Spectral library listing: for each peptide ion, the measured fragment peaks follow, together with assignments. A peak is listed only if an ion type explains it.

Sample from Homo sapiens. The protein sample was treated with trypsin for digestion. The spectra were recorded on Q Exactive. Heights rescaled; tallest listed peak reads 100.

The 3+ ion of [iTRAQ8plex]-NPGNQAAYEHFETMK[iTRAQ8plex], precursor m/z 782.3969
```text
[419.252, 100] = b(1)
[110.072, 79] = imm. H
[451.315, 41] = y(1)
[136.076, 28] = imm. Y
[959.513, 17] = y(5)
[683.403, 16] = y(3)
[957.502, 15] = b(7)
[305.209, 15] = intact tag
[812.446, 12] = y(4)
[397.182, 12] = int PGNQ
[269.124, 12] = int PGN
[582.355, 10] = y(2)
[391.257, 9] = a(1)
[1249.611, 9] = b(9)
[886.467, 8] = b(6)
[687.374, 7] = b(4)
[815.432, 7] = b(5)
[1096.570, 6] = y(6)
[548.789, 6] = y(6)(2+)
[573.328, 5] = b(3)
```
Confidence: 99%